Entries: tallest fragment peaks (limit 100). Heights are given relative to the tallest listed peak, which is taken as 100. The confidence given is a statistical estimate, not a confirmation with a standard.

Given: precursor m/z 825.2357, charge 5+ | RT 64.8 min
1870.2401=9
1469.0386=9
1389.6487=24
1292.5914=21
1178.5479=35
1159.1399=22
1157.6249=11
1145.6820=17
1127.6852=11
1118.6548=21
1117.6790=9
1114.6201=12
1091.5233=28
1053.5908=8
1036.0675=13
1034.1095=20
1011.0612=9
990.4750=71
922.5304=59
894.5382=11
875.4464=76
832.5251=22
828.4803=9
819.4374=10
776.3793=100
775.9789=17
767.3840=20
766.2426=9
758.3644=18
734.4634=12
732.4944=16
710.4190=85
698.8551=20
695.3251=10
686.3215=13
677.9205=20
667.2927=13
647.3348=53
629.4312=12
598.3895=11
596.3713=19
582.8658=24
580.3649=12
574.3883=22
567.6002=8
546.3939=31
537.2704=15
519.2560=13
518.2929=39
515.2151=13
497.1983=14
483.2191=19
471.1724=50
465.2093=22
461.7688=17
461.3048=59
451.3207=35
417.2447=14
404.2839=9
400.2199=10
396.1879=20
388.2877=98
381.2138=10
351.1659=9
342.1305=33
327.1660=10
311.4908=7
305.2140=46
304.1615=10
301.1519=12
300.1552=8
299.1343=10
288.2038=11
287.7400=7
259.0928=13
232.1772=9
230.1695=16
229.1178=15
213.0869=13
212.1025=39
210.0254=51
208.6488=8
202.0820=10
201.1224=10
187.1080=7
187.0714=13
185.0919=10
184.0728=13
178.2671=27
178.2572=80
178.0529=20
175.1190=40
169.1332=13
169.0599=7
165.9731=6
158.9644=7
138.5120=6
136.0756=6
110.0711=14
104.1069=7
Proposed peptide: EGLNSVIK(tmtpro)PTQYK(tmtpro)PVPDEEPNSTDVEETLER
Est. probability: 99%
Mods: a TMTpro tag on K8 and a TMTpro tag on K13
Calculated mass: 4121.1301 Da
Explained intensity: 44%
Cleavages seen: 16 of 30
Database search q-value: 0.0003
Source protein: Tropomodulin-1 (Tmod1, P49813)
Species: Mus musculus
Neutral mass: 4121.142 Da
Order not shown by the fragments: E1-G2, N4-K8, P9-K13, P14-E19
Peak assignments: 175.1190 y1, 304.1615 y2, 417.2447 y3, 518.2929 y4, 647.3348 y5, 776.3793 y6, 875.4464 y7, 990.4750 y8, 1091.5233 y9, 1178.5479 y10, 1292.5914 y11, 1389.6487 y12, 695.3251 y12²⁺, 187.0714 b2, 300.1552 b3, 1145.6820 b8, 1034.1095 b13²⁺, 400.2199 y3-NH3, 758.3644 y6-H2O, 686.3215 y12-H2O²⁺, 169.0599 b2-H2O, 396.1879 b4-H2O, 483.2191 b5-H2O, 1127.6852 b8-H2O, 299.1343 int PNS, 301.1519 int NSV, 327.1660 int PTQ, 342.1305 int PDE, 471.1724 int PDEE, 629.4312 int K(tmtpro)PV, 667.2927 int PVPDEE, 732.4944 int SVIK(tmtpro), 922.5304 int PTQYK(tmtpro), 136.0756 Imm-Y, 305.2140 tag ion

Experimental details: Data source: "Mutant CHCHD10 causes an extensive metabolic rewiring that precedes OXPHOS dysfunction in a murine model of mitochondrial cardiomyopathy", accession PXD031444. This sample is of Mus musculus origin. Sample details: material: heart. Proteins were proteolysed with trypsin. For these measurements the instrument was Orbitrap Fusion Lumos and fragmentation was done by HCD.